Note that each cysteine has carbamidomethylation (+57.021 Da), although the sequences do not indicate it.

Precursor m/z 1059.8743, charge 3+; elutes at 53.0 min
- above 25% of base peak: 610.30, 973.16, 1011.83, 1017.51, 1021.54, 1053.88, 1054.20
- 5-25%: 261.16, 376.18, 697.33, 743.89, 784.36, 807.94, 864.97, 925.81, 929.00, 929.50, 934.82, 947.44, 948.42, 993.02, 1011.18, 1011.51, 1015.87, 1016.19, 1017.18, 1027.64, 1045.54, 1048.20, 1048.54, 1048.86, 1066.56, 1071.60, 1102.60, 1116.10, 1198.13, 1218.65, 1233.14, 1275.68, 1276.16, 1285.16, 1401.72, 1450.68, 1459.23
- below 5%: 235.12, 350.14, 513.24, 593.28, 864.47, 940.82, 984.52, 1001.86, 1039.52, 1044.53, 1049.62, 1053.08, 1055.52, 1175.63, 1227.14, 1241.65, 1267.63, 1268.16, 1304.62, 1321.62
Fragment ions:
235.12	internal PH
261.16	y2+
376.18	y3+
513.24	y4+
593.28	y5-NH3+
610.30	y5+
697.33	y6+
743.89	b12++
784.36	y7+
807.94	b13++
864.47	b14++
929.00	b15++
929.50	b15++ isotope
947.44	y8+
984.52	b16-NH3++
993.02	b16++
1021.54	y25+++
1039.52	y17-H2O++
1048.54	y17++
1053.88	precursor-H2O+++
1054.20	precursor-NH3+++
1066.56	b17++
1116.10	b18++
1275.68	b21-H2O++
1276.16	b21-NH3++
1304.62	y11-NH3+
1321.62	y11+
1401.72	b23++
1450.68	y12+
1459.23	b24++
Suggested sequence: DTRGIFRVHQFEKIEQFVYSSPHDNK [99%]
Theoretical neutral mass: 3176.5792 Da | Precursor mass error: +6.9 ppm | Explained intensity: 59% | Bond coverage: 15 of 25 | Measured neutral mass: 3176.601 Da | Order not shown by the fragments: T2-H9, Q10-E12, N25-K26

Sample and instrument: The biological material was derived from Homo sapiens. The protease used was trypsin. Fragmentation = HCD.